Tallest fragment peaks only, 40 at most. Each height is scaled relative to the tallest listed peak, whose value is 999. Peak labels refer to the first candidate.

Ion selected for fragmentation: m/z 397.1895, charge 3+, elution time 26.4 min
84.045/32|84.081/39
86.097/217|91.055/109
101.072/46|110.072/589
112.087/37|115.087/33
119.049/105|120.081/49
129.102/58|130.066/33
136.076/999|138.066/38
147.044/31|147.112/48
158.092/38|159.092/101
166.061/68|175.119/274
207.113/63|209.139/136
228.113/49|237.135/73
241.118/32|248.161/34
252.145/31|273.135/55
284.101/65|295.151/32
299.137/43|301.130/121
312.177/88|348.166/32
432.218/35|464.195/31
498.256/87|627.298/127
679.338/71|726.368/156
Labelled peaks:
- 136.08: imm Y
- 110.07: imm H
- 175.12: y1
- 726.37: y5
- 209.14: int. HV-CO
- 627.30: y4
- 301.13: int. YH
- 159.09: imm W
- 312.18: y2
- 498.26: y3
- 237.14: int. HV
- 273.14: int. YH-CO
- 299.14: a2
- 158.09: y1-NH3
- 112.09: imm R-NH3
- 432.22: y6(2+)
- 84.05: imm E-H2O
- 241.12: y3-NH3(2+)
- 295.15: y2-NH3
- 464.20: b3
Assignment: YYHVEWHR [99%]
Modifications: none | Precursor mass error: +0.2 ppm | Intensity explained: 72% | Residues the ladder does not order: none

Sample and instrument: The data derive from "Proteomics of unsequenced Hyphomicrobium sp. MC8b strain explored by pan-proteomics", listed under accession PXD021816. Species: Hyphomicrobium sp. MC8b. Recorded for this sample: strain: MC8b; material: cells; medium: mineral minimal medium; time: exponential phase; genome: PRJEB40967. Proteins were proteolysed with trypsin. Mass spectrometer: Q Exactive HF.